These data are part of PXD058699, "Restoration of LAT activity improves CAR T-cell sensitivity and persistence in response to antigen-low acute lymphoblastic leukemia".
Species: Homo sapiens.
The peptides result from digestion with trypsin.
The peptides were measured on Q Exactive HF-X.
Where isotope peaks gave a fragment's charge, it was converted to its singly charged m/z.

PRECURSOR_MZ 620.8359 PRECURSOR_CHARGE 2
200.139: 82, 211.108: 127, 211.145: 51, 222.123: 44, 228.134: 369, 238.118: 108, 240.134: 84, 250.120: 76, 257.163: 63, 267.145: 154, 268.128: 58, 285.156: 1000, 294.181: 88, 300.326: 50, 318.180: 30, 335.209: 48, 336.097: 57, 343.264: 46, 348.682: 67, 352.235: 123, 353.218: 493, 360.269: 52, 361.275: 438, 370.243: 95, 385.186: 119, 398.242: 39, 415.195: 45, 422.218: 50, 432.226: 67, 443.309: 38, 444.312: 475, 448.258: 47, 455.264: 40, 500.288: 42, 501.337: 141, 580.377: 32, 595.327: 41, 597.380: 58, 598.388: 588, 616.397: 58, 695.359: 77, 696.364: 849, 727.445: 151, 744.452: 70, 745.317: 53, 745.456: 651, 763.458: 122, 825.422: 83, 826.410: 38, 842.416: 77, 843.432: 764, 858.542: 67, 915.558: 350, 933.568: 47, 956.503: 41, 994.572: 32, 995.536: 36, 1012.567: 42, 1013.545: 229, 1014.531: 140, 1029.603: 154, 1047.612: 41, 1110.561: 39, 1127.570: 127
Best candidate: INGIFPGT[Phospho]PLK[Label:2H(4)]
Certainty: 99%
Lower-ranked matches: none
Molecular formula: C55H86[2H]4N13O17P
Theoretical neutral mass: 1239.6566 Da
Error: +0.5 ppm
Share of listed intensity explained: 75%
Bond coverage: 6 of 10
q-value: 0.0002
Protein match: Proline and serine-rich protein 1 (PROSER1, Q86XN7)
Protein positions: 155-165
Protein's organism: Homo sapiens
Observed mass: 1239.657 Da
Interpreted peaks:
m/z 361.275: y3+ +PLK[Label:2H(4)]
m/z 696.364: y6+ +PGT[Phospho]
m/z 348.682: y6++
m/z 843.432: y7+ +F
m/z 422.218: y7++
m/z 956.503: y8+ +I
m/z 1013.545: y9+ +G
m/z 1127.570: y10+ +N
m/z 228.134: b2+ +IN
m/z 285.156: b3+ +G
m/z 398.242: b4+ +I
m/z 343.264: y3-H2O+
m/z 444.312: y4-H3PO4+
m/z 501.337: y5-H3PO4+
m/z 598.388: y6-H3PO4+
m/z 745.456: y7-H3PO4+
m/z 825.422: y7-H2O+
m/z 826.410: y7-NH3+
m/z 858.542: y8-H3PO4+
m/z 915.558: y9-H3PO4+
m/z 995.536: y9-H2O+
m/z 1029.603: y10-H3PO4+
m/z 1110.561: y10-NH3+
m/z 211.108: b2-NH3+
m/z 267.145: b3-H2O+
m/z 268.128: b3-NH3+
m/z 200.139: a2+
m/z 257.163: a3+
m/z 370.243: a4+
m/z 211.145: internal-PL
m/z 318.180: internal-GIF
m/z 336.097: internal-PGT[Phospho]
m/z 432.226: internal-NGIF